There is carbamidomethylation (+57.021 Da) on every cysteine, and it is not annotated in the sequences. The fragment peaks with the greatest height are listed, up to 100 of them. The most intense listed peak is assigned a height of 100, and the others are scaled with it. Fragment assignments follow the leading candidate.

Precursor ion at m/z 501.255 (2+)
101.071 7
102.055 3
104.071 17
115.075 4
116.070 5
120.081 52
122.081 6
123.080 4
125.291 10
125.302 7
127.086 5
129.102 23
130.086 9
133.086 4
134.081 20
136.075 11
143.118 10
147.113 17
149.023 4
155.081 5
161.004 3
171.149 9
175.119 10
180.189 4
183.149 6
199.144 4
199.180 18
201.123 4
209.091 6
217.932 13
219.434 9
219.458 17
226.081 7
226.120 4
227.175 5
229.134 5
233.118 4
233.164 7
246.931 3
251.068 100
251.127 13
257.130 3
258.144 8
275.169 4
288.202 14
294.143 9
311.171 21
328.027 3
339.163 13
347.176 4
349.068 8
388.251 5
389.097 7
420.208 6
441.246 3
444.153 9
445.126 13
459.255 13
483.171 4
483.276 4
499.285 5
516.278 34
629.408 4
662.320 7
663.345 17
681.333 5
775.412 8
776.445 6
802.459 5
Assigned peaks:
m/z 147.113: y1 +K
m/z 275.169: y2 +Q
m/z 459.255: y4 +PS
m/z 516.278: y5 +G
m/z 663.345: y6 +F
m/z 776.445: y7 +I
m/z 226.081: b2 +[Gln->pyro-Glu]-QN
m/z 339.163: b3 +I
m/z 129.102: y1-H2O
m/z 130.086: y1-NH3
m/z 258.144: y2-NH3
m/z 441.246: y4-H2O
m/z 311.171: a3
m/z 101.071: Imm-Q
m/z 120.081: Imm-F
Match: [Gln->pyro-Glu]-QNIFGPSQK - very strong, 99%
Formula: C45H68N12O14
Theoretical neutral mass: 1000.4978 Da
Explained intensity: 33%
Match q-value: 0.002
Protein: E3 ubiquitin-protein ligase RNF213 (RNF213, Q63HN8)
Position in protein: 3020-3028
Taxon: Homo sapiens
Precursor neutral mass: 1000.495 Da
Order taken from the database: Q1-N2, P6-S7

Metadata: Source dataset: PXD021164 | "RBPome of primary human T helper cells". organism=Homo sapiens. Sample details: material: CD4+ T helper cells (TH0 culture); treatment: UV crosslinking; extract: oligo-dT RNA interactome capture eluate, RNase treated. Proteins were digested with trypsin. Instrument: Q Exactive HF, HCD.